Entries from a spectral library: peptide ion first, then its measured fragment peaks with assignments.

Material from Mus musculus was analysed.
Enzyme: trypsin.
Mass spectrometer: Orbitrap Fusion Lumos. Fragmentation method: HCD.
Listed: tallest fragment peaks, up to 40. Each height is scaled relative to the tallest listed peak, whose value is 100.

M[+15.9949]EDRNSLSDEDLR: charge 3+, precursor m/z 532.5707
{158.092, 5%} <y1-NH3>
{175.119, 17%} <y1>
{178.200, 5%}
{201.123, 5%} <int SL>
{203.066, 5%} <int SD>
{245.077, 4%} <int ED>
{271.177, 7%} <y2-NH3>
{288.203, 100%} <y2>
{329.151, 7%}
{331.632, 5%} <b5(2+)>
{334.143, 5%}
{343.149, 9%}
{366.142, 5%} <b6-H2O(2+)>
{375.148, 5%} <b6(2+)>
{385.693, 9%}
{403.230, 9%} <y3>
{447.136, 5%} <int SDED>
{473.328, 7%}
{514.262, 5%} <y4-H2O>
{598.258, 4%} <b5-CH4SO>
{602.799, 4%} <y10(2+)>
{647.299, 22%} <y5>
{657.258, 8%}
{657.295, 8%}
{660.313, 5%} <y11(2+)>
{662.256, 8%} <b5>
{685.289, 9%} <b6-CH4SO>
{715.828, 5%} <y12-H2O(2+)>
{716.321, 6%} <y6-H2O>
{721.293, 11%} <a6>
{729.826, 11%}
{731.277, 8%} <b6-H2O>
{734.331, 75%} <y6>
{749.287, 26%} <b6>
{847.414, 7%} <y7>
{917.394, 5%}
{927.379, 4%}
{1032.420, 5%}
{1143.452, 4%}
{1171.447, 10%}
Probability: 0.99

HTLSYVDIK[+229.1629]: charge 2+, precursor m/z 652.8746
{136.076, 24%} <imm(Y)>
{141.066, 14%}
{159.076, 23%}
{166.098, 33%}
{175.119, 31%}
{178.204, 54%}
{183.149, 12%}
{187.071, 35%}
{187.144, 13%}
{194.092, 11%}
{195.088, 38%}
{211.119, 24%} <a2>
{221.103, 16%} <b2-H2O>
{230.170, 39%} <cleaved tag>
{239.114, 92%} <b2>
{286.140, 11%}
{290.161, 34%}
{306.193, 10%}
{316.177, 18%}
{376.276, 65%} <y1>
{421.220, 11%} <b4-H2O>
{439.267, 11%}
{456.293, 66%}
{489.360, 100%} <y2>
{567.325, 38%}
{604.387, 45%} <y3>
{644.370, 13%}
{682.352, 14%}
{699.379, 17%}
{703.455, 27%} <y4>
{704.459, 32%}
{796.395, 22%}
{867.521, 26%}
{953.550, 31%} <y6>
{954.553, 59%}
{981.510, 15%}
{1066.634, 12%} <y7>
{1067.637, 55%}
{1168.685, 29%}
{1178.668, 13%}
Probability: 0.99